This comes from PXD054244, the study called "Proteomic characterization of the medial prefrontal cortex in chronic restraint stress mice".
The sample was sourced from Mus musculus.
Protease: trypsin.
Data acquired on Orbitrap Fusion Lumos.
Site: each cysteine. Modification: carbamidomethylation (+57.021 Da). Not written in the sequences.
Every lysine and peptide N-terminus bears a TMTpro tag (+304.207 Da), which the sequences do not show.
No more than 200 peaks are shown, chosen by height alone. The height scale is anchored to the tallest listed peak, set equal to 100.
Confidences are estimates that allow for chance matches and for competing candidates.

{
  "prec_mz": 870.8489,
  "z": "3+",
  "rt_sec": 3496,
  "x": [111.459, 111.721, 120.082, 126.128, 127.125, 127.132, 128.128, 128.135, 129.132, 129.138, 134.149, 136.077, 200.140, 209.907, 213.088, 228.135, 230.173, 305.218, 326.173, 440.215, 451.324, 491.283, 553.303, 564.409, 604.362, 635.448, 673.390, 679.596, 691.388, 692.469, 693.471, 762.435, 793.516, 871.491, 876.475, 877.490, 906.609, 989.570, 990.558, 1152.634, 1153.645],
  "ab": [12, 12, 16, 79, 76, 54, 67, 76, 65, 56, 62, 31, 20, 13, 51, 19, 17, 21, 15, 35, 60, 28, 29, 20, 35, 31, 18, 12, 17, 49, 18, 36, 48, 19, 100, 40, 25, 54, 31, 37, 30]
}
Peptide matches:
1) ADISANIYPDINIITGALK | 0.90
Modifications: only the fixed ones
Error: +12.4 ppm
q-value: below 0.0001
Source protein: Beta-chimaerin (Chn2, Q80XD1)
Residues: 199-217
Order not shown by the fragments: A1-D2, S4-A5, P9-I13
Peak labels:
- 126.128: tag reporter
- 127.125: tag reporter
- 127.132: tag reporter
- 128.128: tag reporter
- 128.135: tag reporter
- 129.132: tag reporter
- 129.138: tag reporter
- 134.149: tag reporter
- 136.077: imm. Y
- 200.140: int. NI-CO
- 213.088: int. PD
- 228.135: int. NI
- 305.218: intact tag
- 326.173: int. PDI
- 440.215: int. PDIN
- 451.324: y1
- 491.283: b2
- 553.303: int. PDINI
- 564.409: y2
- 604.362: b3
- 635.448: y3
- 673.390: b4-H2O
- 692.469: y4
- 693.471: y4 M+1
- 762.435: b5
- 793.516: y5
- 876.475: b6
- 906.609: y6
- 989.570: b7
- 1152.634: b8
- 1153.645: b8 M+1